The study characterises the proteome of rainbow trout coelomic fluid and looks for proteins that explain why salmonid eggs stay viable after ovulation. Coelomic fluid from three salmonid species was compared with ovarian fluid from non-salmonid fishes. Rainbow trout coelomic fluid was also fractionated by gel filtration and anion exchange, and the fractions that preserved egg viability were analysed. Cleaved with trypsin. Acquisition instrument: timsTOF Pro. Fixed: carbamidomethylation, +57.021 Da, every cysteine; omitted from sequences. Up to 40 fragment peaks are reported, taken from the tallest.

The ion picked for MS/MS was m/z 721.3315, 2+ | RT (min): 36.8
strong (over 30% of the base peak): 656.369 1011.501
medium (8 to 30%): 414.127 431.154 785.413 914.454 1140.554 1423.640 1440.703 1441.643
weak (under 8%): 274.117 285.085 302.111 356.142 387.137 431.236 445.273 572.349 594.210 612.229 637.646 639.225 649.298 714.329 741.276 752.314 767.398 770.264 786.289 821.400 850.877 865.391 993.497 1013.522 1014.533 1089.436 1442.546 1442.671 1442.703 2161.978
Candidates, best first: {"WDEPEEPNGQIK": "99%"}
Elemental formula: C63H92N16O23
Calculated mass: 1440.6521 Da
Precursor error: -2.5 ppm
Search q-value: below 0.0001
Observed mass: 1440.648 Da
Residues the ladder does not order: W1-D2, P7-N8, G9-K12
Explained peaks: 274.117 is a(2) | 302.111 is b(2) | 356.142 is int. EPE | 431.154 is b(3) | 445.273 is y(4) | 656.369 is y(6) | 767.398 is y(7)-H2O | 785.413 is y(7) | 786.289 is b(6) | 914.454 is y(8) | 993.497 is y(9)-H2O | 1011.501 is y(9) | 1140.554 is y(10) | 1441.643 is precursor